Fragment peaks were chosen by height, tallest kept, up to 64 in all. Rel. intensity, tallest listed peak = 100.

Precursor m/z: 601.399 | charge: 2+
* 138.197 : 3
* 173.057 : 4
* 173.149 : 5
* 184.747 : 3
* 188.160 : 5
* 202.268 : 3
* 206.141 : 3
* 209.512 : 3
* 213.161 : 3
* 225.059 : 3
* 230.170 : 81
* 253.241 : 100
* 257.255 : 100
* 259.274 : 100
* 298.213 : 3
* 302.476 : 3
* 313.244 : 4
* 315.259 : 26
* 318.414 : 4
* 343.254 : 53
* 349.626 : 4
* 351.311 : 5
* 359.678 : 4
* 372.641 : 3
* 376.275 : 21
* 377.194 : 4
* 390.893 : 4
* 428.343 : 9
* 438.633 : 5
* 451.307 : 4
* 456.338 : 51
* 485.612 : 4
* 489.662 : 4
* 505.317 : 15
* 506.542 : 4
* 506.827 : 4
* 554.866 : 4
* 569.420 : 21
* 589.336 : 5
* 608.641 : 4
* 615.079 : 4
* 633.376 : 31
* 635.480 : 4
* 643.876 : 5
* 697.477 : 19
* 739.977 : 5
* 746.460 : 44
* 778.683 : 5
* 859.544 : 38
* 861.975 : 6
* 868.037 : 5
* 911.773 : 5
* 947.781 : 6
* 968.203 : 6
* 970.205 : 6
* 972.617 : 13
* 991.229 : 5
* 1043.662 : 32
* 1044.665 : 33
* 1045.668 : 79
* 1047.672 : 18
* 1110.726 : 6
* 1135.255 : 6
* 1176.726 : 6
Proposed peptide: (tmt)-LIIGAEK(tmt)
Assignment confidence: weak
Other possibilities: (tmt)-IILGAEK(tmt) (weak)
Measured neutral mass: 1200.783 Da
Peaks accounted for under the best match: tag ion at 230.170; a1 at 315.259; b1 at 343.254; y1 at 376.275; a2 at 428.343; b2 at 456.338; y2 at 505.317; b3 at 569.420; y4 at 633.376; b5 at 697.477; y5 at 746.460; y6 at 859.544

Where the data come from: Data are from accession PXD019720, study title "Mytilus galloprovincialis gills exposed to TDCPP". Source organism: Mytilus galloprovincialis. Mediterranean mussels were exposed for 7 and 28 days to seawater (control), an acetone solvent control, or 10 µg/L of the flame retardant TDCPP, and their gill proteomes were compared. Gill protein pools from the six treatments were labelled with TMT 6-plex, with one pool per treatment in each of three multiplexed experiments. Each experiment was split into eight high-pH reversed-phase fractions. Sample details: run type: fraction series; material: gills; mixed conditions: control, solvent control (acetone) and TDCPP 10 µg/L at 7 and 28 days; extract: high pH reversed-phase peptide fraction; fraction: fraction 6. Peptides were generated by digestion with trypsin. Data acquired on LTQ Orbitrap Elite.